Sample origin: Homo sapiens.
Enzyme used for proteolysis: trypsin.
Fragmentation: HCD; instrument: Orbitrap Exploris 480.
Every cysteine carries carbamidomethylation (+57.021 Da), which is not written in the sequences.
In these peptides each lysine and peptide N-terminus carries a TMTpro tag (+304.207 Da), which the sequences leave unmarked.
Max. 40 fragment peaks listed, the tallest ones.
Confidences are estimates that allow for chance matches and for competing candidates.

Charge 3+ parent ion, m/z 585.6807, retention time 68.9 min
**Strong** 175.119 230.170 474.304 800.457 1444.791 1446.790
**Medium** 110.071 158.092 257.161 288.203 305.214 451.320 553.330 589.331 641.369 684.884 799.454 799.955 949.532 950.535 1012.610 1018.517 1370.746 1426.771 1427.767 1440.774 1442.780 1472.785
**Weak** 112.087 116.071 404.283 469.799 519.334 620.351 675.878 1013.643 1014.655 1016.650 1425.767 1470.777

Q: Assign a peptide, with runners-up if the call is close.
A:
1) KSNVEDSIVR (confident)

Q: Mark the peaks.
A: [(175.119, "y1+ +R"), (474.304, "y4+ +SIV"), (589.331, "y5+ +D"), (1018.517, "y9+"), (469.799, "b3++ +KSN"), (519.334, "b4++ +V"), (641.369, "b6++ +ED"), (684.884, "b7++ +S"), (158.092, "y1-NH3+"), (257.161, "y2-NH3+"), (675.878, "b7-H2O++"), (112.087, "imm. R-NH3"), (305.214, "intact tag")]

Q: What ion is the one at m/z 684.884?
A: m/z 684.884: b7++, the first 7 residues (KSNVEDS), charge 2+.